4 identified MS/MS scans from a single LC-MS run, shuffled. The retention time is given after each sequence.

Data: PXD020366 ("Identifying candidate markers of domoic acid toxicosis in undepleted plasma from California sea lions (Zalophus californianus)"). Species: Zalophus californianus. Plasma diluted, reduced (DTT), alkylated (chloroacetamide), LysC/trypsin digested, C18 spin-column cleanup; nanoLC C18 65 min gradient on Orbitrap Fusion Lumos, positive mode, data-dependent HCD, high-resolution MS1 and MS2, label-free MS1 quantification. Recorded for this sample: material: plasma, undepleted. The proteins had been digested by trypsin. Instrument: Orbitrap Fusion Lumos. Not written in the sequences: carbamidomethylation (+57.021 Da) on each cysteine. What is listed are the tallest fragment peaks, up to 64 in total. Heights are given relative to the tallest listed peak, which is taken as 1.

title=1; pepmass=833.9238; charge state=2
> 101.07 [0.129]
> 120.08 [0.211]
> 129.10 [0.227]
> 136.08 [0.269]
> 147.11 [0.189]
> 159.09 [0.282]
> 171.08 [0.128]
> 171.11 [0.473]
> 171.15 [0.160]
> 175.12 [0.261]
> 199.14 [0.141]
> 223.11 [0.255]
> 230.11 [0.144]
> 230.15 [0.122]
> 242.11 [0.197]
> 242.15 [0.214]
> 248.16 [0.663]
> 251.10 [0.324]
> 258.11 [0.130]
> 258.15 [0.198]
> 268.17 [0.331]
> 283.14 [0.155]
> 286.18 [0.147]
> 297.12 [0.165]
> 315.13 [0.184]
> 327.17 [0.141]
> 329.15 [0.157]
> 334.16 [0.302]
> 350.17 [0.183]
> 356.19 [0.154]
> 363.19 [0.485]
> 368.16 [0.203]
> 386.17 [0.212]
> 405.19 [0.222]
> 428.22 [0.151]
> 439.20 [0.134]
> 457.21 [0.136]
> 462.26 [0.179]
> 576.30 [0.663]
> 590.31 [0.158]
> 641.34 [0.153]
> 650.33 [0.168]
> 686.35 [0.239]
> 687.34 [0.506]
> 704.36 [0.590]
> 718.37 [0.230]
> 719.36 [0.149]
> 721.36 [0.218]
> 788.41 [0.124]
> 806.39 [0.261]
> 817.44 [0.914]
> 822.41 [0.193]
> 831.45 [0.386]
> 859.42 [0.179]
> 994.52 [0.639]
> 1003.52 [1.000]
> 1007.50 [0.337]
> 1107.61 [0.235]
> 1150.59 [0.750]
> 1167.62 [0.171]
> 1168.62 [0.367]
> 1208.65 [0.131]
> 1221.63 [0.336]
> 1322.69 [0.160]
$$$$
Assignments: 101.07 (imm(Q)), 120.08 (imm(F)), 129.10 (y1-H2O), 147.11 (y1), 159.09 (imm(W)), 171.11 (b2), 230.15 (a3), 242.15 (IQ internal), 248.16 (y2), 258.15 (b3), 327.17 (b4-H2O), 329.15 (NVD internal), 334.16 (FW internal), 356.19 (IQN internal), 363.19 (y3), 405.19 (AFW internal), 457.21 (QNVD internal), 462.26 (y4), 576.30 (y5), 686.35 (y6-H2O), 687.34 (y6-NH3), 704.36 (y6), 817.44 (y7), 1003.52 (y8), 1150.59 (y9), 1221.63 (y10), 1322.69 (y11)
Best candidate: IGSSTAFWIQNVDTK
ID confidence: almost certain
Other contenders: none close
Retention time: 60.5 min

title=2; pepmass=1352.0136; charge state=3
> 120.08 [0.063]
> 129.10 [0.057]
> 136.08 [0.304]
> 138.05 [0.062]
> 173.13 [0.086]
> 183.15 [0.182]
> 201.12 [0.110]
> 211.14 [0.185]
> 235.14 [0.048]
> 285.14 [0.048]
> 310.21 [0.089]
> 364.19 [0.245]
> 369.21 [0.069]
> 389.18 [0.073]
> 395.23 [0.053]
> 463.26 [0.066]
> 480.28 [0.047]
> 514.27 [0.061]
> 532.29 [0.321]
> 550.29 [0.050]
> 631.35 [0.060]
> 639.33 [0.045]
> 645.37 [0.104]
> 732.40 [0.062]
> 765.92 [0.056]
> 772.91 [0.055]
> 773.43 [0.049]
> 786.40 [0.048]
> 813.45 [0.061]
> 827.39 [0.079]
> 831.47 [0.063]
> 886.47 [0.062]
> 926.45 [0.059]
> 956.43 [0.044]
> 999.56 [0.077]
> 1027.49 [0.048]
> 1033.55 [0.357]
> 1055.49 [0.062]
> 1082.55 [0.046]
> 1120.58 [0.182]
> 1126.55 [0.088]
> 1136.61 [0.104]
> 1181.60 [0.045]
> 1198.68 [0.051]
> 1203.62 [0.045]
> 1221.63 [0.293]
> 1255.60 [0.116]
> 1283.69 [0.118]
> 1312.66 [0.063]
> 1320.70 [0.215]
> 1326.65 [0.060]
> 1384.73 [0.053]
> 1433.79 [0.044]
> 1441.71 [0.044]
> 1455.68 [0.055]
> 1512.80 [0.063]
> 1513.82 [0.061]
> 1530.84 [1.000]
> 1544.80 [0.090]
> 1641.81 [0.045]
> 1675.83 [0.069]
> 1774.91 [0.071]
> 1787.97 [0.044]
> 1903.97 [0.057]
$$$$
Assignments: 120.08 (imm(F)), 129.10 (y1-H2O), 136.08 (imm(Y)), 173.13 (a2), 183.15 (IP-CO internal), 201.12 (b2), 211.14 (IP internal), 285.14 (HF internal), 310.21 (PIV internal), 364.19 (b3), 389.18 (PYQ internal), 395.23 (y3), 463.26 (b4), 514.27 (y4-H2O), 532.29 (y4), 550.29 (b5), 631.35 (b6-H2O), 639.33 (PYQIH internal), 645.37 (y5), 732.40 (b7-H2O), 765.92 (y13²⁺), 772.91 (b15²⁺), 773.43 (y6), 786.40 (PYQIHF internal), 813.45 (y14-H2O²⁺), 831.47 (b8-H2O), 1033.55 (y8), 1120.58 (y9), 1181.60 (y21-NH3²⁺), 1198.68 (b11), 1203.62 (y10-H2O), 1221.63 (y10), 1320.70 (y11), 1433.79 (y12), 1513.82 (y13-NH3), 1530.84 (y13), 1544.80 (b15), 1675.83 (b16), 1774.91 (b17), 1787.97 (y16), 1903.97 (b18)
Best candidate: SLYVSVTVVLHSGSDMVEAEYSGIPIVTSPYQIHFTK
ID confidence: highly likely
Other contenders: none close
Retention time: 74.0 min

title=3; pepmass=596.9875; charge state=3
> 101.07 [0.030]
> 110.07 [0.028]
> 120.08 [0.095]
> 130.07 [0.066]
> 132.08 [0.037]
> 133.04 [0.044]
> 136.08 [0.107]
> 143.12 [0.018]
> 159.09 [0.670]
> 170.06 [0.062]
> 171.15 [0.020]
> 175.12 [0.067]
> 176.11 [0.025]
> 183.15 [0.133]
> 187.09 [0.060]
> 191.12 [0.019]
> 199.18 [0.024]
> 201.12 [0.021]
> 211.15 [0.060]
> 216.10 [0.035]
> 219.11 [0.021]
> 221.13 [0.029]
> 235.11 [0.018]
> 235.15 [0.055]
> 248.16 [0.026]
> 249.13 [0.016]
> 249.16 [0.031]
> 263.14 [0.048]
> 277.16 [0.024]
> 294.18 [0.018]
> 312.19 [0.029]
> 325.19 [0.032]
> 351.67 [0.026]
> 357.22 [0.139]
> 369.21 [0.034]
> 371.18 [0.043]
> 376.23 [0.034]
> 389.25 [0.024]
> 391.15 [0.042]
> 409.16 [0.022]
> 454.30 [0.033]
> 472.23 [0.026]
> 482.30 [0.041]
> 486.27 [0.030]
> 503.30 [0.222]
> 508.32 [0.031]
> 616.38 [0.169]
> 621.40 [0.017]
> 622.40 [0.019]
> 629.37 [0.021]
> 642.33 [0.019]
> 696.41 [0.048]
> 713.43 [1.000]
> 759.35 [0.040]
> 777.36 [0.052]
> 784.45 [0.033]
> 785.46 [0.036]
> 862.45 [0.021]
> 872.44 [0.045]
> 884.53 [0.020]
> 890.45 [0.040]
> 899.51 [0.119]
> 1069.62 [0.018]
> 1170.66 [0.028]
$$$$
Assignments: 120.08 (imm(F)), 133.04 (imm(C(cam))), 159.09 (imm(W)), 175.12 (y1), 183.15 (PL-CO internal), 211.15 (PL internal), 216.10 (NT internal), 221.13 (a2), 249.13 (b2), 294.18 (PLT-H2O internal), 312.19 (PLT internal), 325.19 (PIN internal), 357.22 (y6²⁺), 369.21 (PLTG internal), 371.18 (CPL internal), 389.25 (y3), 391.15 (b3-H2O), 409.16 (b3), 472.23 (TCPL internal), 482.30 (PLTGL internal), 486.27 (y4-NH3), 503.30 (y4), 616.38 (y5), 696.41 (y6-NH3), 713.43 (y6), 759.35 (b7-H2O), 777.36 (b7), 862.45 (a8), 872.44 (b8-H2O), 890.45 (b8), 899.51 (y7), 1069.62 (y9), 1170.66 (y10)
Best candidate: FTCPLTGLWPINTLR
ID confidence: almost certain
Other contenders: none close
Retention time: 73.2 min

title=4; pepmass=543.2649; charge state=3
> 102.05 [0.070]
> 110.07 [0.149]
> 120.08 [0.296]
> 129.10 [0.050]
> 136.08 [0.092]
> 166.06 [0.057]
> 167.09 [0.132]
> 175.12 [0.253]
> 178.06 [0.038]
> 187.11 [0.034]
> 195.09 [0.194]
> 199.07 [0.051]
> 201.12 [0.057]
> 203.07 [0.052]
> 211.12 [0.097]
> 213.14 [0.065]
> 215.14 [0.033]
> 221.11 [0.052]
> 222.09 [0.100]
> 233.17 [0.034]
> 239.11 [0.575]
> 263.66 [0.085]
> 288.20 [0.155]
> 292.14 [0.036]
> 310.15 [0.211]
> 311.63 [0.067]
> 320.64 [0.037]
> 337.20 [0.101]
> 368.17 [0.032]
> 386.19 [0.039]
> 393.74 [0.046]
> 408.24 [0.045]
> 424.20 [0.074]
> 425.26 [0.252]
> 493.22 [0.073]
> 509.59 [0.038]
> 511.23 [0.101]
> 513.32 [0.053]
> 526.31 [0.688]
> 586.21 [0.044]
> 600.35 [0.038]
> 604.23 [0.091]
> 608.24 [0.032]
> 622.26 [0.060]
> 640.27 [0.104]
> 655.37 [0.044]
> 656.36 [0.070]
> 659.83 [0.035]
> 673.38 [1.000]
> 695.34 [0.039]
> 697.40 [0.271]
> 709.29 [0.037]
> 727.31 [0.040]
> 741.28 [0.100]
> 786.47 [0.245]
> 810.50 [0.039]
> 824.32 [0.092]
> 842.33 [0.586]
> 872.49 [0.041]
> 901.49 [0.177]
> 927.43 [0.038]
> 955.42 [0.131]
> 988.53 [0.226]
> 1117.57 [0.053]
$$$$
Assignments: 102.05 (imm(E)), 110.07 (imm(H)), 120.08 (imm(F)), 175.12 (y1), 203.07 (SD internal), 211.12 (a2), 213.14 (y3²⁺), 221.11 (b2-H2O), 239.11 (b2), 263.66 (y4²⁺), 288.20 (y2), 292.14 (b3-H2O), 310.15 (b3), 311.63 (b7-H2O²⁺), 320.64 (b7²⁺), 337.20 (y5²⁺), 368.17 (FTH-H2O internal), 386.19 (FTH internal), 393.74 (y6²⁺), 408.24 (y3-NH3), 424.20 (b5), 425.26 (y3), 493.22 (b6-H2O), 509.59 (y14³⁺), 511.23 (b6), 526.31 (y4), 622.26 (b7-H2O), 640.27 (b7), 655.37 (y5-H2O), 656.36 (y5-NH3), 659.83 (y12²⁺), 673.38 (y5), 695.34 (y13²⁺), 709.29 (b8-H2O), 727.31 (b8), 786.47 (y6), 824.32 (b9-H2O), 842.33 (b9), 901.49 (y7), 927.43 (a10), 955.42 (b10), 988.53 (y8), 1117.57 (y9)
Best candidate: THAGGSESDIFTHLR
ID confidence: almost certain
Other contenders: none close
Retention time: 38.4 min